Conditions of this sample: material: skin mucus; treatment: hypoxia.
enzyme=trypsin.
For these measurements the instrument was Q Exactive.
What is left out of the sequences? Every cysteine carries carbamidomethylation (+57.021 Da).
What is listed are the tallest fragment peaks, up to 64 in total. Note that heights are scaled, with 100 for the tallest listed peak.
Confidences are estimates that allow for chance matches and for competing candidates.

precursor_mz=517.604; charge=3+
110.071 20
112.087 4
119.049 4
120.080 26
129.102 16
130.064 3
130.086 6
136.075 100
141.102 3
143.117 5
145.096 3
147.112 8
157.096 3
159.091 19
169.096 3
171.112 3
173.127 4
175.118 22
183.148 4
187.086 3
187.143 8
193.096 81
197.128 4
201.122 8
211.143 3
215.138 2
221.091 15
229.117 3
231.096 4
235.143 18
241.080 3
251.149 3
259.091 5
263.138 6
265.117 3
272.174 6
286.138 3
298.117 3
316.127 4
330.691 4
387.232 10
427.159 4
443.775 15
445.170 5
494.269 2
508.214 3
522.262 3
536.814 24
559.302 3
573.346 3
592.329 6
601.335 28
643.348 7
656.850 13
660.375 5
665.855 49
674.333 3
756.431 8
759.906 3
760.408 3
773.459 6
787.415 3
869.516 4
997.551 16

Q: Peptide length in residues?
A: 12 residues long.

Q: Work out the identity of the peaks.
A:
175.118,y1
573.346,y4
660.375,y5
330.691,y5(2+)
773.459,y6
387.232,y6(2+)
443.775,y7(2+)
536.814,y8(2+)
601.335,y9(2+)
665.855,y10(2+)
221.091,b2
643.348,y5-NH3
756.431,y6-NH3
869.516,y7-NH3
592.329,y9-H2O(2+)
656.850,y10-H2O(2+)
193.096,a2
173.127,int(LS-CO)
201.122,int(LS)
231.096,int(EE-CO)
241.080,int(EE-H2O)
259.091,int(EE)
298.117,int(EW-H2O)
316.127,int(EW)
427.159,int(EEW-H2O)
445.170,int(EEW)
112.087,R-NH3 immonium
136.075,Y immonium
159.091,W immonium

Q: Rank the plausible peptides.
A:
1. GYEEWILSEIRR (0.99)

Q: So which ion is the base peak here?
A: At m/z 136.075 the ion is Y immonium, which denotes the immonium ion of tyrosine.